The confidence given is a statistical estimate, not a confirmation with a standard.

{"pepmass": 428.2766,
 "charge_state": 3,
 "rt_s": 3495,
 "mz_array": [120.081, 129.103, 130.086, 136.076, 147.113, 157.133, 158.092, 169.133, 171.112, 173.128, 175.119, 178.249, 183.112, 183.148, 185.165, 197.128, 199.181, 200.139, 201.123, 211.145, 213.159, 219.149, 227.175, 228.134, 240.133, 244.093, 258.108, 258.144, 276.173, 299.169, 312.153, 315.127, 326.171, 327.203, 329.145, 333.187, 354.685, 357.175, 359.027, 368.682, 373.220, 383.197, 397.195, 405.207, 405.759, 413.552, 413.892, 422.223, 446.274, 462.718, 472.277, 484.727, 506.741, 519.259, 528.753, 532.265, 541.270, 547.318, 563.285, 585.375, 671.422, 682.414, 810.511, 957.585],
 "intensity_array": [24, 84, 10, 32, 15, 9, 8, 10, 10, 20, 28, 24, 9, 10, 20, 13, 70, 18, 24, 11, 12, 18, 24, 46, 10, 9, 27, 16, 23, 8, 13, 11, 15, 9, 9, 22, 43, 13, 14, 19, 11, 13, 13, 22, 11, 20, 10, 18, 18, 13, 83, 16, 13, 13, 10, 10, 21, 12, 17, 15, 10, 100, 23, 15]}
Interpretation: ILVFKPLPVEK
Posterior probability: 99%
Formula: C64H107N13O14
Theoretical neutral mass: 1281.8060 Da
Precursor error: +1.5 ppm
Cleavages seen: 7 of 10
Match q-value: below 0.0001
Residues the ladder does not order: P6-L7, P8-E10
What each peak is: 120.08 immonium F, 129.10 y1-H2O, 130.09 y1-NH3, 147.11 y1, 199.18 a2, 227.18 b2, 258.14 y2-H2O, 326.17 internal PVE, 405.76 y7++, 472.28 y4, 585.38 y10++, 682.41 y6, 810.51 y7, 957.59 y8

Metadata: The biological material was derived from Moorella thermoacetica ATCC 39073. Experimental condition: strain: ATCC 39073. Protease for the digest: trypsin. How were the spectra acquired? On Orbitrap Fusion Lumos, using HCD.